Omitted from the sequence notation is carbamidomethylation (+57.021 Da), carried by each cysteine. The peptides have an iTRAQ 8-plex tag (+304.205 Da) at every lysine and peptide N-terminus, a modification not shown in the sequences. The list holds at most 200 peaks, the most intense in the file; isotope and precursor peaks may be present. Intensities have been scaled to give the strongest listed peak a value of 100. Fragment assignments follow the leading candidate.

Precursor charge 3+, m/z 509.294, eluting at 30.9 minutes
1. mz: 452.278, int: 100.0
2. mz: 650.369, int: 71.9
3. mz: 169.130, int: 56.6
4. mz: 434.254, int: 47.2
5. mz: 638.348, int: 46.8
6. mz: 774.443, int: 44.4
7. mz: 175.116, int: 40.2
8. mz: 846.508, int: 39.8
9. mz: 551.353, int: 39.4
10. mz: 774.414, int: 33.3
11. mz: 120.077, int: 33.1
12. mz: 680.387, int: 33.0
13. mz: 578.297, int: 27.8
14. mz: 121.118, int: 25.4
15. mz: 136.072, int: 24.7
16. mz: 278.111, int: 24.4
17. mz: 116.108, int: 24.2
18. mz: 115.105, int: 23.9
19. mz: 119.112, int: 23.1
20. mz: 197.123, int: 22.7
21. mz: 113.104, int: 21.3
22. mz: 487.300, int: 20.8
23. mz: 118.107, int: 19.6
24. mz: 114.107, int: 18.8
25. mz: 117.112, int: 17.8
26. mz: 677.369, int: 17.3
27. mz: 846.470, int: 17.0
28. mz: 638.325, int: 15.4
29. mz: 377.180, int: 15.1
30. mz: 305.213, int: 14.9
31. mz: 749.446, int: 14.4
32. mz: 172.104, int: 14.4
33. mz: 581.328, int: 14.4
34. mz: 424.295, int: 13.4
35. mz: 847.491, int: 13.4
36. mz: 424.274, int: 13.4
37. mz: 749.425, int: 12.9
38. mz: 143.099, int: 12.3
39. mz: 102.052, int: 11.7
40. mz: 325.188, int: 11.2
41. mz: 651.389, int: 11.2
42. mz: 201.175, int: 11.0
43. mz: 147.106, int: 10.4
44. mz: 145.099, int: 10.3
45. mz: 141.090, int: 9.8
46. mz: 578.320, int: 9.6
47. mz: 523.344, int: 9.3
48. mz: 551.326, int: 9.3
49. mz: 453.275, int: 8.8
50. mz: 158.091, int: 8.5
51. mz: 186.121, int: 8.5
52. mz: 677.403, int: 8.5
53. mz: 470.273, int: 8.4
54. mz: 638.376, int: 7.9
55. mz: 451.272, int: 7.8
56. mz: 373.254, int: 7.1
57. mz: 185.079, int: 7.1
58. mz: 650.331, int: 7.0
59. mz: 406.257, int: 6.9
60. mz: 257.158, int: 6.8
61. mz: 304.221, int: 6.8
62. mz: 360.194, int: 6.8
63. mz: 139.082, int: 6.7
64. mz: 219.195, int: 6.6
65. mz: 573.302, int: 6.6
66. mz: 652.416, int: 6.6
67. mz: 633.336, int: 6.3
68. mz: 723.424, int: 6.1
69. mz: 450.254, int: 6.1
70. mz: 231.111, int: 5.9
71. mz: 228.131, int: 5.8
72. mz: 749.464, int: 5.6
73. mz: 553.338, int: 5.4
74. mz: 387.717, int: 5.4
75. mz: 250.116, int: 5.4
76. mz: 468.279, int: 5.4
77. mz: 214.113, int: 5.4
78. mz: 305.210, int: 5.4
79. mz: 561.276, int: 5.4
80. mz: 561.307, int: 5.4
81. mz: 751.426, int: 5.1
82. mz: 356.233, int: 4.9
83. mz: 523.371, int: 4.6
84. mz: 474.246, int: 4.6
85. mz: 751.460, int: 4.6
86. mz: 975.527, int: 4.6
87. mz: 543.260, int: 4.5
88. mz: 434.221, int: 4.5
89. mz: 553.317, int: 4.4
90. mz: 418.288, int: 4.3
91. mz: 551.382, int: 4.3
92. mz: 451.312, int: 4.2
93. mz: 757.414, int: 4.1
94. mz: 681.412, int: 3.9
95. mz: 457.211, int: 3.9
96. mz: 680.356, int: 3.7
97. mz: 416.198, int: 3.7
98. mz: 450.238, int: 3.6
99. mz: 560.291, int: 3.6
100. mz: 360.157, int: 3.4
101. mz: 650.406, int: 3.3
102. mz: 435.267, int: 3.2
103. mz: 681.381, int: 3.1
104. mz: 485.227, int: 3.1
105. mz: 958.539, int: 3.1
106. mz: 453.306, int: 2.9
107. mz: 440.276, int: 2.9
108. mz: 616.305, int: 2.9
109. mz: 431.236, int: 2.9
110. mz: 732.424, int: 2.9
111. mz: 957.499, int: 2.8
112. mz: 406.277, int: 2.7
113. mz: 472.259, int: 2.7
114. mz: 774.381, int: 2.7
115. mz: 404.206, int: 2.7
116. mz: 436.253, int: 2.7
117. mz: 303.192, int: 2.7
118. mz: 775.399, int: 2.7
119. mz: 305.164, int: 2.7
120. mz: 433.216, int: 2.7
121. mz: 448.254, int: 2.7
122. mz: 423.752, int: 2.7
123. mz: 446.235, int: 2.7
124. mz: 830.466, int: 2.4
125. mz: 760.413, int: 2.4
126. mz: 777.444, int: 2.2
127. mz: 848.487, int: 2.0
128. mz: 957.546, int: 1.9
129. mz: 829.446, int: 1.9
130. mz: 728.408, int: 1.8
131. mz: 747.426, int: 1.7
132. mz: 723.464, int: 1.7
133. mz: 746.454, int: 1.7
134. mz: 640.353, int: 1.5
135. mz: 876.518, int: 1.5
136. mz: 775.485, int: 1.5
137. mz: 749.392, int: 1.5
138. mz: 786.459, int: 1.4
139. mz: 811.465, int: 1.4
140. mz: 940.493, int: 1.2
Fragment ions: y1 +R = 175.116, y3 +VV = 373.254, y4 +N = 487.300, y5 +Y = 650.369, y6 +V = 749.425, y7 +P = 846.470, y8 +E = 975.527, b1 +F = 452.278, b2 +V = 551.353, b3 +E = 680.387, b4 +P = 777.444, b5 +V = 876.518, y1-NH3 = 158.091, y2-NH3 = 257.158, y3-NH3 = 356.233, y4-NH3 = 470.273, y5-NH3 = 633.336, y7-NH3 = 829.446, y8-H2O = 957.499, a1 = 424.295, a2 = 523.344, a4 = 749.446, internal VYN = 377.180, internal PVYNV = 573.302, immonium Y = 136.072, intact tag = 305.210, tag reporter = 113.104, tag reporter = 114.107, tag reporter = 115.105, tag reporter = 116.108, tag reporter = 117.112, tag reporter = 118.107, tag reporter = 119.112, tag reporter = 121.118
Peptide call: FVEPVYNVVR
Certainty: near certain, 99%
Modifications: only the fixed ones | Monoisotopic mass: 1524.8607 Da | Backbone bonds with an ion: 8 of 9 | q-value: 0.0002 | Organism: Arachis hypogaea | Neutral mass: 1524.860 Da | Stretches of unproven order: none

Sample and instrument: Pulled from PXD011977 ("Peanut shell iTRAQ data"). The specimen is from Arachis hypogaea. The sample: run type: fraction series; material: shell; extract: high-pH reversed-phase peptide fraction; itraq channels: mixed treatment conditions. Proteins were proteolysed with trypsin. Data were collected on TripleTOF 5600.